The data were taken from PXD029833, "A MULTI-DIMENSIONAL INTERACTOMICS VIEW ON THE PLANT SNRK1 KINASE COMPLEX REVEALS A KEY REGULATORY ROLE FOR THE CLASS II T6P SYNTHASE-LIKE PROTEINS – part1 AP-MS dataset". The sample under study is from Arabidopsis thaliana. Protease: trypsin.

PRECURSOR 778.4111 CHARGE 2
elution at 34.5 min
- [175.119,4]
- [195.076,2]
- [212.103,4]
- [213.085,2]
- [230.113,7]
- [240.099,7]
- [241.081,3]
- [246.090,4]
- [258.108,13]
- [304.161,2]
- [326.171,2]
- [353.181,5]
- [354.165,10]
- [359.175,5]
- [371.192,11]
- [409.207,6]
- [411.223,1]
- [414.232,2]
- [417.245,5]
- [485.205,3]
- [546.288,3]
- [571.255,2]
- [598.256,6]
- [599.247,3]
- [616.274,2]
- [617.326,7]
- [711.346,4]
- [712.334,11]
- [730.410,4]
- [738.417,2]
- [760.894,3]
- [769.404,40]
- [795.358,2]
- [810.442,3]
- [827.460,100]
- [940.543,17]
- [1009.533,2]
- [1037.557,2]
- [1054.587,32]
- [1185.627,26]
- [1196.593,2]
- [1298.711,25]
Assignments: {"y1": 175.119, "a2": 230.113, "b2-H2O": 240.099, "b2-NH3": 241.081, "internal MN": 246.090, "b2": 258.108, "y2": 304.161, "b3-H2O": 353.181, "b3-NH3": 354.165, "internal LMN": 359.175, "b3": 371.192, "internal PIAE": 411.223, "y7(2+)": 414.232, "y3": 417.245, "b4-NH3": 485.205, "y4": 546.288, "b5-NH3": 599.247, "b5": 616.274, "y5": 617.326, "b6-H2O": 711.346, "b6-NH3": 712.334, "y6": 730.410, "prec-H2O(2+)": 769.404, "y7-NH3": 810.442, "y7": 827.460, "y8": 940.543, "y9-NH3": 1037.557, "y9": 1054.587, "y10": 1185.627, "y11": 1298.711}
Hits: {"QELMNLPIAELER": "99%"}
Modified residues: none
Formula: C67H114N18O22S
Error: +0.0 ppm
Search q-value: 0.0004
Neutral mass: 1554.808 Da